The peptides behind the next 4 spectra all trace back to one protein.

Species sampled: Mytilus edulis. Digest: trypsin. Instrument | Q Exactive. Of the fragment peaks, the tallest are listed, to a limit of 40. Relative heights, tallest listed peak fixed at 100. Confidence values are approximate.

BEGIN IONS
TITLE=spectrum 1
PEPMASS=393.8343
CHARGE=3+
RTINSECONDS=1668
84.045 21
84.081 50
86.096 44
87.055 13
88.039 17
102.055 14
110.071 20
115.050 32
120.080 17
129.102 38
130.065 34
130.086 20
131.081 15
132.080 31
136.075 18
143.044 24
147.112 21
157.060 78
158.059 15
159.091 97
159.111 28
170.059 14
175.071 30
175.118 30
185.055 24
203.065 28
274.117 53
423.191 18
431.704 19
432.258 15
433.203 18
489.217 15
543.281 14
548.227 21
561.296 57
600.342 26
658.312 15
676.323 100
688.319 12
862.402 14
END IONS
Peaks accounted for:
mz,ion
147.11,y1 +K
432.26,y3 +RE
561.30,y4 +E
676.32,y5 +D
862.40,y6 +W
431.70,y6++
489.22,y7++ +D
203.07,b2 +SD
129.10,y1-H2O
130.09,y1-NH3
543.28,y4-H2O
658.31,y5-H2O
423.19,y6-NH3++
185.06,b2-H2O
175.07,a2
84.05,Imm-E-H2O
84.08,Imm-K-NH3
88.04,Imm-D
102.06,Imm-E
159.09,Imm-W
Possible peptides:
  SDDWDEREK [confident]

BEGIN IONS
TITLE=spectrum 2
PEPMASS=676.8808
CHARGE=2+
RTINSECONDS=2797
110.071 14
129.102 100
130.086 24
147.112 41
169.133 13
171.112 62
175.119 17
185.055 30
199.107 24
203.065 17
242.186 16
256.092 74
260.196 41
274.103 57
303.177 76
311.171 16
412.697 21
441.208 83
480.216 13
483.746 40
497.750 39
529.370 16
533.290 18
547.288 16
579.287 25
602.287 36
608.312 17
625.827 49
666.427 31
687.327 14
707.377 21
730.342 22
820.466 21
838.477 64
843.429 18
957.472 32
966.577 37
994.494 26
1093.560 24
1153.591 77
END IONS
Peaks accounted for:
mz,ion
147.11,y1 +K
260.20,y2 +L
529.37,y5 +GLV
666.43,y6 +H
838.48,y8 +GD
966.58,y9 +K
203.07,b2 +DS
274.10,b3 +A
687.33,b7
412.70,b8++ +H
441.21,b9++ +G
994.49,b10 +L
497.75,b10++
1093.56,b11 +V
547.29,b11++
129.10,y1-H2O
130.09,y1-NH3
242.19,y2-H2O
820.47,y8-H2O
185.06,b2-H2O
256.09,b3-H2O
171.11,GL internal
110.07,Imm-H
Possible peptides:
  DSALKGDHGLVLK [confident]

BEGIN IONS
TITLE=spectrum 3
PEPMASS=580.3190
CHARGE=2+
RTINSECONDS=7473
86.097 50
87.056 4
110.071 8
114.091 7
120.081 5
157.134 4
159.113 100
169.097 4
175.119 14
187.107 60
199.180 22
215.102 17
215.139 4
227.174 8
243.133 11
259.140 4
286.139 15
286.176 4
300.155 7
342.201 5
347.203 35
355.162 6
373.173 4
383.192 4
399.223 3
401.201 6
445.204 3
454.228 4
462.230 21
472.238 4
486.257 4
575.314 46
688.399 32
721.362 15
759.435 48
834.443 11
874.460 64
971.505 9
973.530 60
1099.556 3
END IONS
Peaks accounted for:
mz,ion
175.12,y1 +R
347.20,y3 +AT
462.23,y4 +D
575.31,y5 +L
688.40,y6 +I
759.44,y7 +A
874.46,y8 +D
973.53,y9 +V
187.11,b2 +SV
286.18,b3 +V
401.20,b4 +D
472.24,b5 +A
259.14,y2-NH3
445.20,y4-NH3
169.10,b2-H2O
383.19,b4-H2O
454.23,b5-H2O
159.11,a2
215.10,VD internal
286.14,VDA internal
300.16,DAI internal
342.20,ILD internal
399.22,VDAI internal
86.10,Imm-L/I
Possible peptides:
  SVVDAILDATR [confident]
Likely also present: LILEVAQHLGENFVR/3 at m/z 579.99, with b2 227.17, y6 721.36, y7 834.44, y8 971.51, y9 1099.56

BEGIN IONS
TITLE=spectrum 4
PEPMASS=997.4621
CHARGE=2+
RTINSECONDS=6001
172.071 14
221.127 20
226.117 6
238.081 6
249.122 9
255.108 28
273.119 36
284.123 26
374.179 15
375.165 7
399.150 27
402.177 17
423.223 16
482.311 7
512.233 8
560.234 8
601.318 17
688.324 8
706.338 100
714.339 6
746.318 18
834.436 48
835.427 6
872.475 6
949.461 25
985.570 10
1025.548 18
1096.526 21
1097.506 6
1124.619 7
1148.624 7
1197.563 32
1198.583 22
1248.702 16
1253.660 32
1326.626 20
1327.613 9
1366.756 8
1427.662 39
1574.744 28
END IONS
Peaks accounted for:
mz,ion
423.22,y3 +FEK
706.34,y6 +PAD
834.44,y7 +K
949.46,y8 +D
1096.53,y9 +F
1197.56,y10 +T
1326.63,y11 +E
1427.66,y12 +T
714.34,y12++
1574.74,y13 +F
172.07,b2 +GN
273.12,b3 +T
688.32,y6-H2O
255.11,b3-H2O
402.18,b4-H2O
221.13,TF-CO internal
249.12,TF internal
284.12,PAD internal
560.23,PADFE internal
Possible peptides:
  GNTFFTETFDKPADFEK [confident]

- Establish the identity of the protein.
  CANX (MEDL_52461, A0A8S3U3S3).

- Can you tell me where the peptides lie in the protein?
  GNTFFTETFDKPADFEK (57-73), DSALKGDHGLVLK (122-134), SDDWDEREK (295-303), SVVDAILDATR (434-444).

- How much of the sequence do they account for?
  A total of 50 of 605 residues (8%).